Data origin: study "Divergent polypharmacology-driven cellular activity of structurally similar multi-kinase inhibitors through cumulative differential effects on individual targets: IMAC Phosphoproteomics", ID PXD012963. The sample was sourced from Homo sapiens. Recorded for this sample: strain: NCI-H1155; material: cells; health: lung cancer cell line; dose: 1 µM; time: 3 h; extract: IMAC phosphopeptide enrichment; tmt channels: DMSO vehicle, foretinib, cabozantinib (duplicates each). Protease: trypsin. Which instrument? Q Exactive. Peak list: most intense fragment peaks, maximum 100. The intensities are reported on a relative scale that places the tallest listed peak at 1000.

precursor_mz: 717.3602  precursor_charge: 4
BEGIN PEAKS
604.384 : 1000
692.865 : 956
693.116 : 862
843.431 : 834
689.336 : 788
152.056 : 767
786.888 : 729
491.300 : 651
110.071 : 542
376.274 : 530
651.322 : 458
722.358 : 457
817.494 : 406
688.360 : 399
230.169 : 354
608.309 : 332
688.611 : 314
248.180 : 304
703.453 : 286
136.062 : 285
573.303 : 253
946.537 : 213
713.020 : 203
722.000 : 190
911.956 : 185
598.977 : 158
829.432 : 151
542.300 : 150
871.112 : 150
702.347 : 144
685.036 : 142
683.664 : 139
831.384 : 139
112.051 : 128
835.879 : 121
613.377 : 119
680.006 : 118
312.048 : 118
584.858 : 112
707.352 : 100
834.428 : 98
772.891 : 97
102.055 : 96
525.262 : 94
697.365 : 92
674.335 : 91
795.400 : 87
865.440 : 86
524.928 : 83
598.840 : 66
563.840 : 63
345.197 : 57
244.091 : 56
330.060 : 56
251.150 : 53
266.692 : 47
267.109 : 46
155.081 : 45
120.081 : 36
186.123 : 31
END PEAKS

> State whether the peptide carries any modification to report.
Yes, this peptide has a TMT 6/10/11-plex tag on the N-terminus, phosphorylation on S7, a TMT 6/10/11-plex tag on K9 and a TMT 6/10/11-plex tag on K18.

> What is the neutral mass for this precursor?
The m/z less the proton mass (1.00728), all multiplied by 4, is 2865.412 Da.

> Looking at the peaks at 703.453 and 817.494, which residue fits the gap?
The spacing of 114.041 matches asparagine (N), whose residue mass is 114.043.

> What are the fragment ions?
y1 +K[+229.1629] at 376.274, y2 +D at 491.300, y3 +L at 604.384, y4 +V at 703.453, y5 +N at 817.494, y6 +E at 946.537, y7++ +H at 542.300, y8++ +L at 598.840, y14+++ at 722.358, b1 +[+229.1629]-D at 345.197, b3 +LD at 573.303, b4 +E at 702.347, b5 +E at 831.384, b10++ at 835.879, b14+++ at 722.000, b10-H3PO4++ at 786.888, b11-H3PO4++ at 843.431, b12-H3PO4++ at 911.956, parent-H3PO4++++ at 692.865, int(EN) at 244.091, int(LH) at 251.150, int(HE) at 267.109, E immonium at 102.055, H immonium at 110.071, tag ion at 230.169, parent-H3PO4++++ M+1 at 693.116

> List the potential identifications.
{"[+229.1629]-DLDEEGS[+79.9663]EK[+229.1629]ELHENVLDK[+229.1629]": "confident"}

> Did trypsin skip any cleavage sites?
Yes, 1; the enzyme did not cut after K9.

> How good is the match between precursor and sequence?
The expected m/z is 717.3636, making the error -4.8 ppm.